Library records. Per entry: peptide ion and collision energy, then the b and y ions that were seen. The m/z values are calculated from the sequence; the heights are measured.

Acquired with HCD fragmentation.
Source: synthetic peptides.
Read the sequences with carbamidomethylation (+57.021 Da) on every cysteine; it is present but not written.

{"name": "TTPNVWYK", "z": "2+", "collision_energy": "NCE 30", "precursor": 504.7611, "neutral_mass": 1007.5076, "msms": [[147.113, 81, "y1"], [203.103, 351, "b2"], [310.176, 98, "y2"], [403.713, 810, "y6^2"], [454.237, 32, "y7^2"], [496.255, 200, "y3"], [595.324, 134, "y4"], [709.367, 216, "y5"], [806.420, 1000, "y6"], [907.467, 12, "y7"]]}

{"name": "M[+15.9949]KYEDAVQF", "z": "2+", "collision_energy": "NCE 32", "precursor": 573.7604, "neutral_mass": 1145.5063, "msms": [[166.086, 473, "y1"], [276.138, 902, "b2"], [294.145, 224, "y2"], [342.139, 27, "b5^2"], [377.657, 96, "b6^2"], [439.201, 86, "b3"], [568.244, 120, "b4"], [683.271, 218, "b5"], [754.308, 1000, "b6"], [853.376, 560, "b7"], [981.435, 68, "b8"]]}

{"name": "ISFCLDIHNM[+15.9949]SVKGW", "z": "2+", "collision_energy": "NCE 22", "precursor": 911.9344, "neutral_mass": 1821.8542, "msms": [[201.123, 192, "b2"], [390.214, 1000, "y3"], [736.333, 350, "b6"], [738.342, 312, "y12^2"], [781.379, 922, "b13^2"], [809.889, 789, "b14^2"], [811.876, 915, "y13^2"], [837.392, 387, "y7"], [974.451, 792, "y8"], [986.476, 356, "b8"], [1087.535, 430, "y9"], [1202.562, 267, "y10"], [1433.655, 327, "b12"]]}

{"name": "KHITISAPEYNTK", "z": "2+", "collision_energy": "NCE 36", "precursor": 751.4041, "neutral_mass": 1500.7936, "msms": [[147.113, 96, "y1"], [248.160, 156, "y2"], [266.161, 211, "b2"], [362.203, 222, "y3"], [379.245, 132, "b3"], [525.267, 309, "y4"], [593.377, 26, "b5"], [654.309, 77, "y5"], [687.357, 54, "y12^2"], [751.362, 1000, "y6"], [822.399, 109, "y7"], [909.431, 134, "y8"], [1022.515, 48, "y9"], [1123.563, 188, "y10"], [1236.647, 105, "y11"]]}

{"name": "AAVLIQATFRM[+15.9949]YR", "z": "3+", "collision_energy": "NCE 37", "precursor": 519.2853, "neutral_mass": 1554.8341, "msms": [[143.081, 539, "b2"], [175.119, 371, "y1"], [242.150, 729, "b3"], [243.112, 8, "y3^2"], [321.163, 68, "y4^2"], [338.182, 95, "y2"], [355.234, 146, "b4"], [394.697, 9, "y5^2"], [445.221, 35, "y6^2"], [480.740, 109, "y7^2"], [485.218, 38, "y3"], [544.769, 447, "y8^2"], [601.311, 969, "y9^2"], [657.853, 1000, "y10^2"], [707.387, 340, "y11^2"], [742.906, 68, "y12^2"]]}

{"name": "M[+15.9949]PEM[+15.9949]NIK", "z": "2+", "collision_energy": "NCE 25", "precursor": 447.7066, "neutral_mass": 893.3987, "msms": [[147.113, 764, "y1"], [260.197, 188, "y2"], [374.189, 517, "y6^2"], [521.275, 602, "y4"], [650.318, 514, "y5"], [747.371, 1000, "y6"]]}

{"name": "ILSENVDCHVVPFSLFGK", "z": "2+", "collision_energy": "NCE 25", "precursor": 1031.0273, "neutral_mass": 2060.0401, "msms": [[204.134, 90, "y2"], [351.203, 251, "y3"], [464.287, 49, "y4"], [771.388, 58, "b7"], [795.440, 1000, "y7"], [809.906, 89, "y14^2"], [874.427, 72, "y15^2"], [894.508, 279, "y8"], [917.943, 504, "y16^2"], [974.485, 81, "y17^2"], [1068.478, 73, "b9"], [1167.546, 196, "b10"], [1266.615, 917, "b11"], [1290.666, 64, "y11"], [1405.693, 169, "y12"]]}

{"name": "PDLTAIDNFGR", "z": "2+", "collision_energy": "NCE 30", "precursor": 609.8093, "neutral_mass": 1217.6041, "msms": [[175.119, 27, "y1"], [213.087, 1000, "b2"], [232.140, 36, "y2"], [326.171, 413, "b3"], [379.209, 39, "y3"], [396.704, 2, "y7^2"], [427.219, 127, "b4"], [447.227, 5, "y8^2"], [493.252, 262, "y4"], [498.256, 139, "b5"], [503.769, 9, "y9^2"], [608.279, 417, "y5"], [611.340, 32, "b6"], [721.363, 524, "y6"], [726.367, 20, "b7"], [792.400, 764, "y7"], [840.410, 3, "b8"], [893.448, 761, "y8"], [1006.532, 388, "y9"], [1121.559, 338, "y10"]]}

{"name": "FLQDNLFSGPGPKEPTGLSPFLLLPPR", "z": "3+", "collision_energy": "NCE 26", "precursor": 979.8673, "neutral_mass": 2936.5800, "msms": [[175.119, 103, "y1"], [261.160, 426, "b2"], [272.172, 110, "y2"], [369.224, 1000, "y3"], [389.218, 189, "b3"], [476.803, 225, "y8^2"], [482.309, 248, "y4"], [504.245, 113, "b4"], [520.319, 94, "y9^2"], [595.393, 199, "y5"], [618.288, 115, "b5"], [704.422, 130, "y13^2"], [708.477, 124, "y6"], [731.372, 199, "b6"], [765.883, 100, "b14^2"], [855.545, 79, "y7"], [878.441, 59, "b7"], [881.517, 129, "y16^2"], [949.986, 73, "b18^2"], [952.598, 663, "y8"], [958.554, 234, "y18^2"], [965.473, 91, "b8"], [987.065, 238, "y19^2"], [993.502, 131, "b19^2"], [1030.581, 310, "y20^2"], [1039.630, 320, "y9"], [1104.115, 438, "y21^2"], [1152.714, 86, "y10"], [1160.657, 150, "y22^2"], [1209.735, 98, "y11"], [1217.678, 105, "y23^2"], [1275.192, 255, "y24^2"], [1339.221, 122, "y25^2"], [1407.836, 187, "y13"], [1530.759, 79, "b14"]]}

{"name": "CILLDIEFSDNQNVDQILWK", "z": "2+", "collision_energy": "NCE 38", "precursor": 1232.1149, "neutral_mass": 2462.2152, "msms": [[147.113, 110, "y1"], [274.122, 1000, "b2"], [333.192, 260, "y2"], [387.206, 447, "b3"], [446.276, 175, "y3"], [500.290, 39, "b4"], [559.360, 48, "y4"], [615.317, 145, "b5"], [687.419, 44, "y5"], [802.446, 104, "y6"], [1015.557, 33, "y8"]]}

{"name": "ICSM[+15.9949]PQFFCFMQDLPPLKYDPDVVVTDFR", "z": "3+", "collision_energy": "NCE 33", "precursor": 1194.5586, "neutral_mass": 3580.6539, "msms": [[175.119, 127, "y1"], [274.122, 283, "b2"], [322.187, 699, "y2"], [361.154, 277, "b3"], [508.189, 161, "b4"], [538.262, 71, "y4"], [637.330, 78, "y5"], [736.399, 78, "y6"], [832.438, 103, "y14^2"], [835.467, 228, "y7"], [880.965, 999, "y15^2"], [937.507, 149, "y16^2"], [1027.438, 36, "b8"], [1047.547, 1000, "y9"], [1059.049, 46, "y18^2"], [1124.570, 61, "y19^2"], [1162.574, 203, "y10"], [1198.104, 49, "y20^2"], [1278.119, 82, "y21^2"], [1325.637, 175, "y11"], [1351.653, 95, "y22^2"], [1453.732, 103, "y12"], [1537.743, 292, "y25^2"], [1663.869, 137, "y14"], [1760.922, 261, "y15"], [1874.006, 64, "y16"]]}